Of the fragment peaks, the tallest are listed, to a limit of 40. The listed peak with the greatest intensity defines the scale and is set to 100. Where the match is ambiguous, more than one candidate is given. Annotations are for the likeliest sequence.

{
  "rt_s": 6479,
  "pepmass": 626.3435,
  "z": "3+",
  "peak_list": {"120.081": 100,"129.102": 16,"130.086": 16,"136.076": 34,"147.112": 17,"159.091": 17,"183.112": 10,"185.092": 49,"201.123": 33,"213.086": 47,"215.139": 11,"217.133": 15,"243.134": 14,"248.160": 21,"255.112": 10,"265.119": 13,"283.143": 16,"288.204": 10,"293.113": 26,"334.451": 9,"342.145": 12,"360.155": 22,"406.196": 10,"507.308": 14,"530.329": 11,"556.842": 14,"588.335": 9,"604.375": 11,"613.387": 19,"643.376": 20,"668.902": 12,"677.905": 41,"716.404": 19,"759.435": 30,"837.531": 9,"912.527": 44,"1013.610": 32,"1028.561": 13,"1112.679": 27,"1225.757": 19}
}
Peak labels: 147.112 is y1 +K | 248.160 is y2 +T | 643.376 is y7 | 1013.610 is y10 +TLR | 507.308 is y10^2 | 1112.679 is y11 +V | 556.842 is y11^2 | 1225.757 is y12 +L | 613.387 is y12^2 | 677.905 is y13^2 +E | 759.435 is y14^2 +Y | 213.086 is b2 +DP | 360.155 is b3 +F | 129.102 is y1-H2O | 130.086 is y1-NH3 | 604.375 is y12-H2O^2 | 668.902 is y13-H2O^2 | 342.145 is b3-H2O | 185.092 is a2 | 183.112 is int. VT-H2O | 201.123 is int. VT | 215.139 is int. TL | 243.134 is int. EL | 265.119 is int. YE-CO | 293.113 is int. YE | 406.196 is int. YEL | 120.081 is imm. F | 136.076 is imm. Y
Call: DPFYELVTLRPGGIATK
Posterior probability: 0.99
Chemical formula: C87H137N21O25 | Theoretical neutral mass: 1876.0094 Da | Error: -0.4 ppm | Bonds covered: 9 of 16 | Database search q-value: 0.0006 | Order taken from the database: D1-P2, T8-R10, P11-A15

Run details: Species of origin: Marchantia polymorpha. Protein digestion was performed with trypsin. Precursors were fragmented using HCD; instrument: Orbitrap Exploris 480.